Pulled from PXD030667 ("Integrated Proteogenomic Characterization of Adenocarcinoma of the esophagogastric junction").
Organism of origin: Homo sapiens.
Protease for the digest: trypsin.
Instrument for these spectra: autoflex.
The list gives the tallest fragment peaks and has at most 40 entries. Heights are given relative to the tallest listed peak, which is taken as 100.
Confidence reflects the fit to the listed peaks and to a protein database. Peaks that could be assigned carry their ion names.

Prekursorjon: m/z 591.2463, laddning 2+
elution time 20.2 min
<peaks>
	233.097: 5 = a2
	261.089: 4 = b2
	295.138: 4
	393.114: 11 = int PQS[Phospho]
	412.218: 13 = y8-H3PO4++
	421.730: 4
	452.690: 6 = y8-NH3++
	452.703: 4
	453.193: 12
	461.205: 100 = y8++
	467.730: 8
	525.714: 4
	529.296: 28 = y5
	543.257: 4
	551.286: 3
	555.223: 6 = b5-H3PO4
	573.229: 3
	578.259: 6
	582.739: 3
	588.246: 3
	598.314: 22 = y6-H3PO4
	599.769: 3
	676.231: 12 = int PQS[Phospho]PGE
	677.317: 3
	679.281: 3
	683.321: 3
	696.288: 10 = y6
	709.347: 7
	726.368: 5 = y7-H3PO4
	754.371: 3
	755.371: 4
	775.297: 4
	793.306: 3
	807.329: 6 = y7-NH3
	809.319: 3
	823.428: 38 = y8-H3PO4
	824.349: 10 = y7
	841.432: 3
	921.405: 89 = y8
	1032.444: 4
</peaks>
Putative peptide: MEPQS[Phospho]PGEVK
P(correct): 0.90
Molecular formula: C46H77N12O20PS | Precursor error: -4.6 ppm | Share of listed intensity explained: 79% | Protein match: Histone-lysine N-methyltransferase MECOM (MECOM, Q03112) | Measured neutral mass: 1180.478 Da